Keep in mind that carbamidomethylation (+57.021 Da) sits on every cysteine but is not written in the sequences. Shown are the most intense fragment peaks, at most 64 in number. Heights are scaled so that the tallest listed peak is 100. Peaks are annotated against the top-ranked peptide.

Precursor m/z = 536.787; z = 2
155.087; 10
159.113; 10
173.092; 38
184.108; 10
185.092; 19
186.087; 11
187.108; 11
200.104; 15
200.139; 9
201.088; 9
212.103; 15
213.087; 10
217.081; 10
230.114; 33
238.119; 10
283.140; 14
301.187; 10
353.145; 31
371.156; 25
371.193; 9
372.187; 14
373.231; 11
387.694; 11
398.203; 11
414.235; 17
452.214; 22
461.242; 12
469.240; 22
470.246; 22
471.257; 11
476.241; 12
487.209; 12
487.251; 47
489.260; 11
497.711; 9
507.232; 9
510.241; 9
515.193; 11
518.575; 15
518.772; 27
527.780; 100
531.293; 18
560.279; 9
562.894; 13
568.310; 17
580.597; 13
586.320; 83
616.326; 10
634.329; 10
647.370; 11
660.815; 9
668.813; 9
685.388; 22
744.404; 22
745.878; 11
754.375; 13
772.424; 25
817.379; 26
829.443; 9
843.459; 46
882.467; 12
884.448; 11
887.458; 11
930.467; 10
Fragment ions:
173.092  y2
301.187  y3
685.388  y7
772.424  y8
843.459  y9
230.114  b2
487.251  b5
586.320  b6
212.103  b2-H2O
213.087  b2-NH3
283.140  b3-H2O
371.156  b4-NH3
469.240  b5-H2O
568.310  b6-H2O
754.375  b8-H2O
882.467  b9-H2O
470.246  b10-H2O²⁺
527.780  precursor-H2O²⁺
159.113  internal-SV-CO
187.108  internal-SV
372.187  internal-GEKG
414.235  internal-VGEK
Peptide: QTASVVGEKGP
Confidence: 99%
Runners-up: -
Modified residues: none
Cleavages seen: 7 of 10
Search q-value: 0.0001
Protein's organism: Toxoplasma gondii
Observed mass: 1071.559 Da
Order not fixed by the main ion series: Q1-T2, G7-E8, G10-P11

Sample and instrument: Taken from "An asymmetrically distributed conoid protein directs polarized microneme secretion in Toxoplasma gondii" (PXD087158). Sample from Toxoplasma gondii ME49. Sample conditions: extract: streptavidin enrichment of biotinylated proteins, in-gel tryptic digest. The protease here was trypsin.